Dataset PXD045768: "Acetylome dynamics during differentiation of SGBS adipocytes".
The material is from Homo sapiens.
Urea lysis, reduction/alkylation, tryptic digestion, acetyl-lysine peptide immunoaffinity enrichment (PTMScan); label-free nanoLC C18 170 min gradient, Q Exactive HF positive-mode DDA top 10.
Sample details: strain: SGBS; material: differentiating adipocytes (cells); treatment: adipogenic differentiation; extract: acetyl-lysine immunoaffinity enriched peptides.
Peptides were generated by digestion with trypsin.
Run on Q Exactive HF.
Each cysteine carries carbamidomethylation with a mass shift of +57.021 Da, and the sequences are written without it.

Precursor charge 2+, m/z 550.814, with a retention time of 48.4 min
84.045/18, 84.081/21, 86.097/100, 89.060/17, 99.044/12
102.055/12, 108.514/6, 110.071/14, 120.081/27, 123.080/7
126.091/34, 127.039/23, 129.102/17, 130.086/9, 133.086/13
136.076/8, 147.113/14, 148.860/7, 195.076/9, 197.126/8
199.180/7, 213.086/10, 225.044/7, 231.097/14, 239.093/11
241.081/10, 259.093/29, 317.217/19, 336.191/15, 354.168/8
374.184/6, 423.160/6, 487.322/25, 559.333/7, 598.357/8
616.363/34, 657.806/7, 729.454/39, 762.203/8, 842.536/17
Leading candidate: EEILEK[+42.0106]GLK (prob. 99%)
Modified residues: acetylation on K6
Formula: C49H85N11O17
Calculated monoisotopic mass: 1099.6125 Da
Intensity explained: 65%
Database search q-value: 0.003
Protein match: Large ribosomal subunit protein uL5 (RPL11, P62913)
Organism: Homo sapiens
Measured neutral mass: 1099.613 Da
Order not shown by the fragments: G7-L8
Ion assignments:
86.097,imm L/I
729.454,y6
616.363,y5
126.091,imm K(ac)-NH3
259.093,b2
487.322,y4
84.081,imm K-NH3
317.217,y3
84.045,imm E-H2O
129.102,y1-H2O
842.536,y7
231.097,a2
147.113,y1
102.055,a1
241.081,b2-H2O
130.086,y1-NH3
354.168,b3-H2O
598.357,y5-H2O